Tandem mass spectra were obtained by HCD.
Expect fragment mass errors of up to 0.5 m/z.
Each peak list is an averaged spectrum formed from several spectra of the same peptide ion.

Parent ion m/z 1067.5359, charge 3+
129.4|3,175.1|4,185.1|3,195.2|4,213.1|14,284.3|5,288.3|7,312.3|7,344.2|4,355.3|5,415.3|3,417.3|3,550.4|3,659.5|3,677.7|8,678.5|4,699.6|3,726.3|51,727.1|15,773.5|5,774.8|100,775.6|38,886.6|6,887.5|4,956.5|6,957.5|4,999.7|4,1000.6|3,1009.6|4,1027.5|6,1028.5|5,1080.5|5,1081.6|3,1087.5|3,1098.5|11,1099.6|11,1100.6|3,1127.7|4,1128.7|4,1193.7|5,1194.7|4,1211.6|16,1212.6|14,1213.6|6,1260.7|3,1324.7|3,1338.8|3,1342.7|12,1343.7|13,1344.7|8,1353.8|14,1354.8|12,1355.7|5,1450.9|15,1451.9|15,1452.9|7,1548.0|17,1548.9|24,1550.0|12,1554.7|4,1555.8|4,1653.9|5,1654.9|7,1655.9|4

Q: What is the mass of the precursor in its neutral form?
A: It comes to 3199.586 Da, via (m/z − 1.00728) × 3.

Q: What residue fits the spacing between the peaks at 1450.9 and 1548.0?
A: A residue mass of 97.1, that of proline (P), matches the observed gap of 97.1.

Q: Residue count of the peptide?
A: Length: 28 residues.

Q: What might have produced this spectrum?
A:
* EEVGFEHQAAIMPDVPPPEQLLNLEEIR 99%

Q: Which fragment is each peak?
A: [(175.1, "y(1)"), (288.3, "y(2)"), (415.3, "b(4)"), (417.3, "y(3)"), (659.5, "y(5)"), (677.7, "y(11)^2"), (726.3, "y(12)^2"), (773.5, "y(6)"), (774.8, "y(13)^2"), (886.6, "y(7)"), (887.5, "y(7) isotope"), (956.5, "b(8)"), (957.5, "b(8) isotope"), (999.7, "y(8)"), (1009.6, "b(9)-H2O"), (1027.5, "b(9)"), (1028.5, "b(9) isotope"), (1080.5, "b(10)-H2O"), (1081.6, "b(10)-H2O isotope"), (1098.5, "b(10)"), (1127.7, "y(9)"), (1193.7, "b(11)-H2O"), (1211.6, "b(11)"), (1212.6, "b(11) isotope"), (1324.7, "b(12)-H2O"), (1342.7, "b(12)"), (1353.8, "y(11)"), (1354.8, "y(11) isotope"), (1450.9, "y(12)"), (1451.9, "y(12) isotope"), (1548.0, "y(13)"), (1554.7, "b(14)"), (1555.8, "b(14) isotope"), (1653.9, "b(15)")]

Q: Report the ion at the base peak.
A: m/z 774.8 is labelled y(13)^2, which refers to the last 13 residues (PPPEQLLNLEEIR), charge 2+.

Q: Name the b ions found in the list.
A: b4, b8, b9, b10, b11, b12, b14 and b15.

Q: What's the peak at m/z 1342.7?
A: That's b(12) at m/z 1342.7, in other words the first 12 residues (EEVGFEHQAAIM), charge 1+.